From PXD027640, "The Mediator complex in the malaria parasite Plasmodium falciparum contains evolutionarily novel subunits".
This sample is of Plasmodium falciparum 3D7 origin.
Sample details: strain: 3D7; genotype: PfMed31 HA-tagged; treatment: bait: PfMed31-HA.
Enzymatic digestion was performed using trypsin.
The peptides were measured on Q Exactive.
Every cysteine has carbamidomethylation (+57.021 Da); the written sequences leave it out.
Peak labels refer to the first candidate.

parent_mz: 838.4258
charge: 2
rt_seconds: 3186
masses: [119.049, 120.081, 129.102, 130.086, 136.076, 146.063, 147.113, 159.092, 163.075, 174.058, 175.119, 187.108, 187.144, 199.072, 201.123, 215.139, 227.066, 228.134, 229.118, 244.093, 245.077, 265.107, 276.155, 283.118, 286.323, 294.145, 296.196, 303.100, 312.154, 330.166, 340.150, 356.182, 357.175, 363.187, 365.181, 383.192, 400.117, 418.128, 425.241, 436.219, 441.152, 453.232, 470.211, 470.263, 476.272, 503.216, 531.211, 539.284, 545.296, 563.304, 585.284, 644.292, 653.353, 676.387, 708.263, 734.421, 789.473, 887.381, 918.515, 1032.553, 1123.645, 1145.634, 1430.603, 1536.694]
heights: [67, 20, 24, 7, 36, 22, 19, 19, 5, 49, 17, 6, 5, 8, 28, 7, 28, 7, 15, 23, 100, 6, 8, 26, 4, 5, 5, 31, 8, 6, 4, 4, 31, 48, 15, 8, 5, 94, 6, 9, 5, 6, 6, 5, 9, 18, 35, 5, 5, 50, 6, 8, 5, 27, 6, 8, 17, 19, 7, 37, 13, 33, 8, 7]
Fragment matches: 147.113 -> y1+; 276.155 -> y2+; 363.187 -> y3+; 476.272 -> y4+; 563.304 -> y5+; 676.387 -> y6+; 789.473 -> y7+; 918.515 -> y8+; 1032.553 -> y9+; 1145.634 -> y10+; 174.058 -> b1+; 303.100 -> b2+; 418.128 -> b3+; 531.211 -> b4+; 644.292 -> b5+; 887.381 -> b7+; 129.102 -> y1-H2O+; 130.086 -> y1-NH3+; 545.296 -> y5-H2O+; 400.117 -> b3-H2O+; 146.063 -> a1+; 503.216 -> a4+; 201.123 -> int(IS); 227.066 -> int(ED-H2O); 228.134 -> int(LN); 229.118 -> int(DI); 244.093 -> int(NE); 245.077 -> int(ED); 312.154 -> int(LSE-H2O); 330.166 -> int(LSE); 357.175 -> int(LNE); 470.263 -> int(ILNE)
Plausible peptides:
  (+42.01)-MEDILNEIISLSEK, 99%
Mods: acetylation on the N-terminus
Formula: C72H122N16O27S
Mass error: -0.9 ppm
Matched intensity: 70%
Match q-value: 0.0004
Source protein: Syntaxin, Qa-SNARE family (PF3D7_1432000, Q8ILE4)
Residues: 1-14
Species: Plasmodium falciparum